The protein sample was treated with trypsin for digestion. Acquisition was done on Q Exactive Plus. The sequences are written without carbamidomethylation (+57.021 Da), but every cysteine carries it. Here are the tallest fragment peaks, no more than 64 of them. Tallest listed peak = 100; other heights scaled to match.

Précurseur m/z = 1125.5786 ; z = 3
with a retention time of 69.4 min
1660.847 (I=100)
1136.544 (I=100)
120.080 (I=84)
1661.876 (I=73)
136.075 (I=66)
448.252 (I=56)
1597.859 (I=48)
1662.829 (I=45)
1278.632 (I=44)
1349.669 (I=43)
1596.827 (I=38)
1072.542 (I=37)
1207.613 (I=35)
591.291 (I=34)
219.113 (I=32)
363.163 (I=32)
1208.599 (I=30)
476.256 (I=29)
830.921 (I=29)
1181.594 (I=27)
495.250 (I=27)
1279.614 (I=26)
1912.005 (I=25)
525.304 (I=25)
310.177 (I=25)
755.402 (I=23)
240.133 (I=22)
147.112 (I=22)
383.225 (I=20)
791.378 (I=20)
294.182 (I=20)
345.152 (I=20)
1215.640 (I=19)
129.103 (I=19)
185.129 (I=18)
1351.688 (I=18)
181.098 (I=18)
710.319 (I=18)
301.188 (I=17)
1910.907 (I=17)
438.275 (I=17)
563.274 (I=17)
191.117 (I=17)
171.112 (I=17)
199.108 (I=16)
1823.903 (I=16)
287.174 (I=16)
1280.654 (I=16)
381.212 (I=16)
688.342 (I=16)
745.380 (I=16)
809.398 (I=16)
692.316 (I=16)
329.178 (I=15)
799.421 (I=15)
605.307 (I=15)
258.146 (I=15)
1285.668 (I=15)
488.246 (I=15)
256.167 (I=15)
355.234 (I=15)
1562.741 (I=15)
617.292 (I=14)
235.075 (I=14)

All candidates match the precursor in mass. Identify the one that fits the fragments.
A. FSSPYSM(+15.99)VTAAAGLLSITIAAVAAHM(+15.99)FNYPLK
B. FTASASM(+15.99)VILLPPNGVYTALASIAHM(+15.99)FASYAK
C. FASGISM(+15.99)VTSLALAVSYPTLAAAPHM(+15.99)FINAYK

C, namely FASGISM(+15.99)VTSLALAVSYPTLAAAPHM(+15.99)FINAYK. Matched b and y ions by option: 3 for A, 3 for B and 19 for C.

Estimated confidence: 99%
Fragment assignments: {"147.112": "y1", "310.177": "y2", "381.212": "y3", "495.250": "y4", "755.402": "y6", "1136.544": "y9", "1207.613": "y10", "1278.632": "y11", "1349.669": "y12", "1660.847": "y15", "830.921": "y15²⁺", "1823.903": "y16", "219.113": "b2", "363.163": "b4", "476.256": "b5", "563.274": "b6", "710.319": "b7", "809.398": "b8", "1181.594": "b12", "129.103": "y1-H2O", "1285.668": "y12-CH4SO", "345.152": "b4-H2O", "692.316": "b7-H2O", "791.378": "b8-H2O", "191.117": "a2", "448.252": "a5", "171.112": "internal GI", "181.098": "internal PT-H2O", "185.129": "internal LA", "199.108": "internal PT", "235.075": "internal SM(+15.99)", "240.133": "internal AAP", "256.167": "internal ALA", "258.146": "internal SGI", "329.178": "internal ASGI", "355.234": "internal ALAV", "383.225": "internal PTLA", "525.304": "internal PTLAAA", "120.080": "imm(F)", "136.075": "imm(Y)"}